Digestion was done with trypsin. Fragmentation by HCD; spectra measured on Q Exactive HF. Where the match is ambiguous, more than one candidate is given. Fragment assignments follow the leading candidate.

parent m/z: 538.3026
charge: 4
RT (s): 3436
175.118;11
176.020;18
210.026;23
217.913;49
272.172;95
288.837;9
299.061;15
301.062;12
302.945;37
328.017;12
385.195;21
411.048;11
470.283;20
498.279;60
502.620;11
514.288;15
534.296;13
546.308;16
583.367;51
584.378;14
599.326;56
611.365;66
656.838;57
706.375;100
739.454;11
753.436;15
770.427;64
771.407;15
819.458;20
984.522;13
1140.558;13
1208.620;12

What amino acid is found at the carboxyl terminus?
It is arginine (R).

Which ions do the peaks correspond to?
{"175.118": "y1", "272.172": "y2", "385.195": "b4", "470.283": "a5", "498.279": "b5", "502.620": "b14³⁺", "546.308": "b15³⁺", "583.367": "a6", "599.326": "y10²⁺", "611.365": "b6", "656.838": "y11²⁺", "706.375": "y12²⁺", "739.454": "b7", "753.436": "b14²⁺", "770.427": "y13²⁺", "984.522": "y8"}

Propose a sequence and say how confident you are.
  RGNGLIKVN[Deamidated]GRPLEMIEPR 99%

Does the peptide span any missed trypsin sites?
Yes, 2; the enzyme did not cut after R1 and K7.

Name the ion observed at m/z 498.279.
At m/z 498.279 the ion is b5, which denotes the first 5 residues (RGNGL), charge 1+.